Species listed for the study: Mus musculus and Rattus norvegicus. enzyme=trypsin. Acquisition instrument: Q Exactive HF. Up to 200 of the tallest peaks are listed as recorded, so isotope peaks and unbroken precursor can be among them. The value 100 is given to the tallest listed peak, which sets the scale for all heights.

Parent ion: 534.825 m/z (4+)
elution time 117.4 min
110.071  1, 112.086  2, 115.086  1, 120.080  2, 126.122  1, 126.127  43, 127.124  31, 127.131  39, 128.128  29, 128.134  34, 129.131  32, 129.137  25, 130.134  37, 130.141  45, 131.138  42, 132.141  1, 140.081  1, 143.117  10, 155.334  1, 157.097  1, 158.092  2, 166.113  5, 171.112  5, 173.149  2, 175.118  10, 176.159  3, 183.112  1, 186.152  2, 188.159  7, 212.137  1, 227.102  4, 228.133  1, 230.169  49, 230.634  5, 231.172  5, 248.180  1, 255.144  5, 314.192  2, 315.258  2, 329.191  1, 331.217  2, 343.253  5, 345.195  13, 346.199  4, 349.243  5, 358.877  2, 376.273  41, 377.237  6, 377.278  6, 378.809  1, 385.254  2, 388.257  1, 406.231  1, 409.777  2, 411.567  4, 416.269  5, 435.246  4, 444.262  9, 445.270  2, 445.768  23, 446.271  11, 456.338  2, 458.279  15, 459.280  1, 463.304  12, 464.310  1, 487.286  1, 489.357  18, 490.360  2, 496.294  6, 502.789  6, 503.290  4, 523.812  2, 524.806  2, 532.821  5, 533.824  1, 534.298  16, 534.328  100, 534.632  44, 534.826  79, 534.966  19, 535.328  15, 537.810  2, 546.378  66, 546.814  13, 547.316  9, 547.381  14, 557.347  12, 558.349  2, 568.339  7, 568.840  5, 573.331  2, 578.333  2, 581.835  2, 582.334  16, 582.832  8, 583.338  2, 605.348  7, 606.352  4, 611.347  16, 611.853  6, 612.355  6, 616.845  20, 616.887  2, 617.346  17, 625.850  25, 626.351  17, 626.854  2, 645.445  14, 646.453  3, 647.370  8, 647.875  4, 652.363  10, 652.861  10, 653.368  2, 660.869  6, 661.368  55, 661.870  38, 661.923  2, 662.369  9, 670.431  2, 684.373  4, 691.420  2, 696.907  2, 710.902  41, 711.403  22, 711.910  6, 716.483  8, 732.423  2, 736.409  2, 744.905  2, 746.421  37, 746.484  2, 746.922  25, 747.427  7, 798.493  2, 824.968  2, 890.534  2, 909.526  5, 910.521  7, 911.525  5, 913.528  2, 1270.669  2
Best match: [+229.1629]-TSK[+229.1629]DTTASAVAVGLK[+229.1629]
Certainty: 99%
Mods: a TMT 6/10/11-plex tag on the N-terminus, a TMT 6/10/11-plex tag on K3 and a TMT 6/10/11-plex tag on K15
Theoretical neutral mass: 2135.2770 Da
Share of listed intensity explained: 69%
Cleavages seen: 13 of 14
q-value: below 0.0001
Protein: Trifunctional enzyme subunit alpha, mitochondrial (Hadha, Q64428)
Residues: 517-531
Observed mass: 2135.271 Da
Residues whose order the peaks leave open: S2-K3
Peak identities: 126.122 [tag reporter]; 126.127 [tag reporter]; 127.124 [tag reporter]; 127.131 [tag reporter]; 128.128 [tag reporter]; 128.134 [tag reporter]; 129.131 [tag reporter]; 129.137 [tag reporter]; 130.134 [tag reporter]; 130.141 [tag reporter]; 131.138 [tag reporter]; 132.141 [tag reporter isotope]; 143.117 [internal AV-CO]; 157.097 [internal VG]; 171.112 [internal AV]; 228.133 [internal AVG]; 230.169 [intact tag]; 231.172 [intact tag isotope]; 331.217 [b(1)+]; 376.273 [y(1)+]; 377.278 [y(1)+ isotope]; 388.257 [b(3)++]; 445.768 [b(4)++]; 446.271 [b(4)++ isotope]; 487.286 [b(5)-H2O++]; 489.357 [y(2)+]; 490.360 [y(2)+ isotope]; 496.294 [b(5)++]; 534.826 [p++++]; 537.810 [b(6)-H2O++]; 546.378 [y(3)+]; 546.814 [b(6)++]; 547.316 [b(6)++ isotope]; 547.381 [y(3)+ isotope]; 573.331 [b(7)-H2O++]; 582.334 [b(7)++]; 582.832 [b(7)++ isotope]; 583.338 [b(7)++ 2nd isotope]; 616.845 [b(8)-H2O++]; 617.346 [b(8)-H2O++ isotope]; 625.850 [b(8)++]; 626.351 [b(8)++ isotope]; 626.854 [b(8)++ 2nd isotope]; 645.445 [y(4)+]; 646.453 [y(4)+ isotope]; 652.363 [b(9)-H2O++]; 652.861 [b(9)-NH3++]; 653.368 [b(9)-NH3++ isotope]; 661.368 [b(9)++]; 661.870 [b(9)++ isotope]; 662.369 [b(9)++ 2nd isotope]; 710.902 [b(10)++]; 711.403 [b(10)++ isotope]; 711.910 [b(10)++ 2nd isotope]; 716.483 [y(5)+]; 746.421 [b(11)++]; 746.922 [b(11)++ isotope]; 747.427 [b(11)++ 2nd isotope]; 890.534 [b(4)+]
Probable second peptide in the scan: [+229.1629]-DVLLQVEDERR, 3+, precursor 534.30. Ions: 175.118 [y(1)+]; 444.262 [b(2)+]; 557.347 [b(3)+]; 670.431 [b(4)+]; 798.493 [b(5)+]; 1270.669 [b(9)+]